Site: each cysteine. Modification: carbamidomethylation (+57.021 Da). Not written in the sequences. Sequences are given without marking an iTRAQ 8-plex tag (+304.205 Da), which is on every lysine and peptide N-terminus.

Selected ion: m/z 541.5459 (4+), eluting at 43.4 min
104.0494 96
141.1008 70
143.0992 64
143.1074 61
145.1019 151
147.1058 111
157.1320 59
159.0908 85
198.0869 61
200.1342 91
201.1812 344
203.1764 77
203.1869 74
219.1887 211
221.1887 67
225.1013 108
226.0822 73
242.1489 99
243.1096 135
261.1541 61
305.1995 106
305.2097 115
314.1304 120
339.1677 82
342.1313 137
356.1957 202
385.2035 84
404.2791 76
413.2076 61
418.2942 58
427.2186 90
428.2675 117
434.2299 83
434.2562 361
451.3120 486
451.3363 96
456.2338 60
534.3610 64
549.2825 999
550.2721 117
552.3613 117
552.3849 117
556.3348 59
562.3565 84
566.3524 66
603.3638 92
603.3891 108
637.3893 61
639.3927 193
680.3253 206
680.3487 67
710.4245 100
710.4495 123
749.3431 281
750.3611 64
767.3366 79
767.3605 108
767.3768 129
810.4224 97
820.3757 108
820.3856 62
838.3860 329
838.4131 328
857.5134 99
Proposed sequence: EDMSALQNLFASTK - 0.99
Precursor error: +1.9 ppm
Intensity explained: 41%
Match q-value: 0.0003
Neutral mass: 2162.154 Da
Stretches of unproven order: L6-L9
Fragment assignments: cleaved tag (305.2097); b1 (434.2562); y1 (451.3120); y2-H2O (534.3610); b2 (549.2825); y2 (552.3613); y3 (639.3927); b3 (680.3253); y4 (710.4245); b4-H2O (749.3431); b4 (767.3605); b5-H2O (820.3856); b5 (838.3860); y5 (857.5134)

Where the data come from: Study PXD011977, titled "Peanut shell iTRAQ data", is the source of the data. Species: Arachis hypogaea. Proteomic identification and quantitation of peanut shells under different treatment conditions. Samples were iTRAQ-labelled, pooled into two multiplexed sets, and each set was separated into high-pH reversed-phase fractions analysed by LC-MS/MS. Recorded for this sample: run type: fraction series; material: shell; extract: high-pH reversed-phase peptide fraction; itraq channels: mixed treatment conditions. Digested with trypsin. MS used: TripleTOF 5600.